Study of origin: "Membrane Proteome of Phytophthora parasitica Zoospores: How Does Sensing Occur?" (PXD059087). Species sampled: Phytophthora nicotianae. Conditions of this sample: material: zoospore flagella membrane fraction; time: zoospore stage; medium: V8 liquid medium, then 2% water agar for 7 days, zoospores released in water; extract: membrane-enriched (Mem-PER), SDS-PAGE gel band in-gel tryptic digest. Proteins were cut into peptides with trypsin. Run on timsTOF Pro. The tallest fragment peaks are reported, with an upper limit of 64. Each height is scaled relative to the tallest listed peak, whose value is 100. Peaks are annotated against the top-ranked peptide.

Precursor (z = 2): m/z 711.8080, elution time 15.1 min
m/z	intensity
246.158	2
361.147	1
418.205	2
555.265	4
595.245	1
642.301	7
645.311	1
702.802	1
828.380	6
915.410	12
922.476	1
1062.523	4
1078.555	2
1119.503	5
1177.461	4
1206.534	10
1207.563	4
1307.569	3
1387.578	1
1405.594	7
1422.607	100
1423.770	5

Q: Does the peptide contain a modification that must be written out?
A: None to report.

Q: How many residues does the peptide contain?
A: It contains 13 residues.

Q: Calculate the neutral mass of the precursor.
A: The m/z less the proton mass (1.00728), all multiplied by 2, is 1421.601 Da.

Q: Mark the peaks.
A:
y_2	246.158
y_4	418.205
y_5	555.265
y_6	642.301
y_7	828.380
y_8	915.410
y_10	1119.503
y_11	1206.534
y_12	1307.569
b_6	595.245
b_11	1177.461
precursor-H2O^2+	702.802
precursor	1422.607

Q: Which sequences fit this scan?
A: DTSGFSWSHGDAR (99%)